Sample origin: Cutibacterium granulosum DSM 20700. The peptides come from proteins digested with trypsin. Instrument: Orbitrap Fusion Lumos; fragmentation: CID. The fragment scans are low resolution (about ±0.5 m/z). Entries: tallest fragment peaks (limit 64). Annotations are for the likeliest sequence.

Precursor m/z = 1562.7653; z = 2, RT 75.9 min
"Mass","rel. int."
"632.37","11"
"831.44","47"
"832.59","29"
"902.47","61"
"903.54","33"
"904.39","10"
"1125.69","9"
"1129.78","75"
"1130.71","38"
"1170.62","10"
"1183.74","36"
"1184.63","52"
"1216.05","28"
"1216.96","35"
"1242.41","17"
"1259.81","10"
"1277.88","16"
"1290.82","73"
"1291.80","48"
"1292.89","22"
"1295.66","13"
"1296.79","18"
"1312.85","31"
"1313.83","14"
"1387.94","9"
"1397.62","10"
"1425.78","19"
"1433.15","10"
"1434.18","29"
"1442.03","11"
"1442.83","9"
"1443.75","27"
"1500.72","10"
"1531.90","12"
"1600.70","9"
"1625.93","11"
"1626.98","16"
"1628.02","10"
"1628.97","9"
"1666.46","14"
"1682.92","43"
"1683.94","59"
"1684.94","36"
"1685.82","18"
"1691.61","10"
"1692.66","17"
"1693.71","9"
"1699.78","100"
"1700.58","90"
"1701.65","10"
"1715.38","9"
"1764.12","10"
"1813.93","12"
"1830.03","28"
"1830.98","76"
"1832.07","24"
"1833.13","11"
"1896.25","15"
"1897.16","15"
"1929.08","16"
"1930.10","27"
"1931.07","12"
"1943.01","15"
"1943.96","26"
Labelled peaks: y7 at 831.44, y8 at 902.47, y11 at 1183.74, y12 at 1312.85, y15 at 1625.93, y16 at 1682.92, y17 at 1830.03, y18 at 1929.08, b12 at 1125.69, b14 at 1295.66, b15 at 1442.83, b18 at 1683.94, y7 iso1 at 832.59, y8 iso1 at 903.54, y12 iso1 at 1313.83, b18 iso1 at 1684.94
Top hit: STAFLFSDGAGAAVFGPSEEPAIAPTQWGSR
ID confidence: strong
Modifications: none
Elemental formula: C141H206N36O45
Error: +7.1 ppm
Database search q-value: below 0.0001
Observed mass: 3123.516 Da
Order not fixed by the main ion series: S1-A12, P17-S18, P21-I23, P25-R31